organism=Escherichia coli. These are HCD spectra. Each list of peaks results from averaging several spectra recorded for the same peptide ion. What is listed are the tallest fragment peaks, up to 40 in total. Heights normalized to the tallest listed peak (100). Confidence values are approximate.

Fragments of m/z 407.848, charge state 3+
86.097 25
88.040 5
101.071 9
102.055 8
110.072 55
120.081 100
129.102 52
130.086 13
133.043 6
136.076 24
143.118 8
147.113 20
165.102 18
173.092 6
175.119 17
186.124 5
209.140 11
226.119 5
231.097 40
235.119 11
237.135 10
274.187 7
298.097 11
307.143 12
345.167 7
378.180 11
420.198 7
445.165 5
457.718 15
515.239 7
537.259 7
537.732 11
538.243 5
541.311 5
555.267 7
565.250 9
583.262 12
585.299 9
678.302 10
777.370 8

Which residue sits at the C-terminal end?
K = lysine.

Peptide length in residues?
Number of residues: 9.

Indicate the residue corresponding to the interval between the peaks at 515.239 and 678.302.
A gap of 163.063 fits tyrosine (Y), residue mass 163.063.

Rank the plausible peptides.
FC[Carbamidomethyl]HVYHAC[Carbamidomethyl]K, very high

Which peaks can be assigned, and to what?
110.072 -> imm(H), 120.081 -> imm(F), 129.102 -> y1-18, 130.086 -> y1-17, 133.043 -> imm(C(cam)), 136.076 -> imm(Y), 147.113 -> y1, 209.140 -> internal HV-28, 237.135 -> internal HV, 298.097 -> internal C[Carbamidomethyl]H, 307.143 -> y2, 378.180 -> y3, 445.165 -> b3, 457.718 -> y7^2, 515.239 -> y4, 537.259 -> internal HVYH, 537.732 -> y8^2, 538.243 -> y8^2+i, 678.302 -> y5, 777.370 -> y6

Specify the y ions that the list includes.
y1, y2, y3, y4, y5, y6, y7 and y8.

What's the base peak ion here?
The peak at m/z 120.081 comes from imm(F), that is, the immonium ion of phenylalanine.

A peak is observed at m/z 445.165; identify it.
That peak, m/z 445.165, is b3: the first 3 residues (FCH), charge 1+.